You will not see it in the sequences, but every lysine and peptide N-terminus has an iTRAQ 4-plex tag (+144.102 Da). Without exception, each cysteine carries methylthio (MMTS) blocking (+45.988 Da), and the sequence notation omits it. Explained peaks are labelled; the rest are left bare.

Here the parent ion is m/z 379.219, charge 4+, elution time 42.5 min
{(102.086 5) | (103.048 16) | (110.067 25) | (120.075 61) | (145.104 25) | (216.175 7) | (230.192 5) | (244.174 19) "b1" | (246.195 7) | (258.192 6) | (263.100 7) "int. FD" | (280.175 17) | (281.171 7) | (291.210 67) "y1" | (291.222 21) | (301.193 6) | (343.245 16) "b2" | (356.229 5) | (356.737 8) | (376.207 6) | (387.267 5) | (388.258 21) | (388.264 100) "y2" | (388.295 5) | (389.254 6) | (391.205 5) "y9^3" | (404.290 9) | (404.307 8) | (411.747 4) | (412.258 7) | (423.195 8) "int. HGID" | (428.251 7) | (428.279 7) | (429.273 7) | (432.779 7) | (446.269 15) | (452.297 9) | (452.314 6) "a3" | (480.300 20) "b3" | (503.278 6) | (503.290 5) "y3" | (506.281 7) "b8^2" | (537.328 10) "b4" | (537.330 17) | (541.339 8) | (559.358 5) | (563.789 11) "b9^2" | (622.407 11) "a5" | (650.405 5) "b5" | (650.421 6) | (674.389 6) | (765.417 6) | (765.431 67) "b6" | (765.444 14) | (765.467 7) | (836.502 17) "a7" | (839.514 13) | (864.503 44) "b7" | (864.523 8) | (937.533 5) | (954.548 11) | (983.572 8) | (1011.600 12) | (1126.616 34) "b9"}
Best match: VVHGIDVFDPK
Assignment confidence: confident, 99%
Modified residues: only the fixed ones
Matched intensity: 49%
Cleavages seen: 10 of 10
Observed mass: 1512.847 Da
Residues the ladder does not order: none

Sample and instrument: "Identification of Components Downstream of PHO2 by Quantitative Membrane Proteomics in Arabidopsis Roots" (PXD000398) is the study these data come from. The sample derives from Arabidopsis thaliana. The sample: material: root; fraction: SCX fraction 48. Proteins were proteolysed with trypsin. Mass spectrometer used: TripleTOF 5600.